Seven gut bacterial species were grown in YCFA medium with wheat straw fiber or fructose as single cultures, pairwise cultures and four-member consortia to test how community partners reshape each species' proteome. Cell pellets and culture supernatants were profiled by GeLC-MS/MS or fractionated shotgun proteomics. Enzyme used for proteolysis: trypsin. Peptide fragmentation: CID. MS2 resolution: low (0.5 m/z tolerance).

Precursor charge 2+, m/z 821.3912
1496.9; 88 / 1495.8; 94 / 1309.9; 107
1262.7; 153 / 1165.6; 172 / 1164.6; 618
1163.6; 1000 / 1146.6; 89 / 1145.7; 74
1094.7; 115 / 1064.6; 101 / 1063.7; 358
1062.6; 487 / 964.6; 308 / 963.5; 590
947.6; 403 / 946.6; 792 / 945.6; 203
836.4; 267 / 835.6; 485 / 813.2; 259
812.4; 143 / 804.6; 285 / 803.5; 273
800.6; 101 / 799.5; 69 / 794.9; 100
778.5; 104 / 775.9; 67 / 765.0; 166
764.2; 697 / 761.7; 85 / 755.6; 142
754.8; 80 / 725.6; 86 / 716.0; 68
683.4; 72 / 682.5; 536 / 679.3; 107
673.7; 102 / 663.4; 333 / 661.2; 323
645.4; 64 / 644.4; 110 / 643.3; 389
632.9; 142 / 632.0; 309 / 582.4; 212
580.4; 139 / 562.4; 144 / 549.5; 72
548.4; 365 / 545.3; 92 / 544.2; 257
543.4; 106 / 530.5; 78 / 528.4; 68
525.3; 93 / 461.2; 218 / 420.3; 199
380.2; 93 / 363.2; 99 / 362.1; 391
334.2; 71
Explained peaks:
m/z 362.1: b3-18
m/z 363.2: b3-18 isotope
m/z 380.2: b3
m/z 420.3: y3
m/z 461.2: b4-18
m/z 530.5: y4-18
m/z 548.4: y4
m/z 549.5: y4 isotope
m/z 562.4: b5-18
m/z 580.4: b5
m/z 582.4: y10^2+
m/z 632.0: y11^2+
m/z 663.4: y5
m/z 679.3: b6
m/z 682.5: y12^2+
m/z 754.8: y13-18^2+
m/z 764.2: y13^2+
m/z 778.5: y6
m/z 812.4: precursor-18^2+
m/z 835.6: y7
m/z 836.4: y7 isotope
m/z 945.6: y8-18
m/z 963.5: y8
m/z 964.6: y8 isotope
m/z 1062.6: y9
m/z 1063.7: y9 isotope
m/z 1145.7: y10-18
m/z 1146.6: y10-17
m/z 1163.6: y10
m/z 1164.6: y10 isotope
m/z 1262.7: y11
m/z 1495.8: b13
m/z 1496.9: b13 isotope
ID: DYTVTVQGDDKSWK
Chance of being right: 0.99
PTMs: none | Chemical formula: C72H108N18O26 | Protein match: Ig-like domain (Group 3) (SAMN02745229_03264, A0A1M6C3D4) | Position in protein: 1195-1208 | Protein's organism: Butyrivibrio fibrisolvens | Observed mass: 1640.768 Da | Residues whose order the peaks leave open: S12-W13